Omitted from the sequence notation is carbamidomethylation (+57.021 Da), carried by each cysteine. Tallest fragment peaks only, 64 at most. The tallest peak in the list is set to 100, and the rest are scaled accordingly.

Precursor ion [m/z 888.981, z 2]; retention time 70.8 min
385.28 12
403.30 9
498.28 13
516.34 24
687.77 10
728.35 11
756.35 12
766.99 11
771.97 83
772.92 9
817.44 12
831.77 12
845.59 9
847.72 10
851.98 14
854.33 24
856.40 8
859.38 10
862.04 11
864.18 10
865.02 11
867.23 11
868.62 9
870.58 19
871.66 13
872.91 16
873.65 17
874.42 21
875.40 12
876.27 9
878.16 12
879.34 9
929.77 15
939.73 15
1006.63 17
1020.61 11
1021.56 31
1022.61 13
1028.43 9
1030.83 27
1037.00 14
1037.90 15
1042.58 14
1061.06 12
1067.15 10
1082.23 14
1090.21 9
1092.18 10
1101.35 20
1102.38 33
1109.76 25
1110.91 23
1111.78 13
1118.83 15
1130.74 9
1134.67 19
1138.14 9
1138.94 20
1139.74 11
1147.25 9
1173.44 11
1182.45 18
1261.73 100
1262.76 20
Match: SFPALPSAFALAGEVTAK
Confidence in the match: very likely, 90%
Alternatives: none
Mods: none | Share of listed intensity explained: 31% | Bonds covered: 7 of 17 | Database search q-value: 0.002 | Protein's organism: Trypanosoma brucei | Order taken from the database: P3-A4, P6-A8, A10-L11, A12-K18
Assignments:
859.38,y9
1006.63,y10
1261.73,y13
771.97,y16++
845.59,y17++
403.30,b4
516.34,b5
1102.38,b11
385.28,b4-H2O
498.28,b5-H2O
1262.76,y13 isotope

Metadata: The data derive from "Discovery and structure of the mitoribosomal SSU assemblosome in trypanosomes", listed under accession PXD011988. Sample: Trypanosoma brucei brucei TREU927. Recorded for this sample: strain: TREU927; material: affinity-purified mitoribosomal small subunit assembly intermediate. The digesting enzyme was trypsin. Mass spectrometer: LTQ Orbitrap Elite. MS2 resolution: low (0.5 m/z tolerance).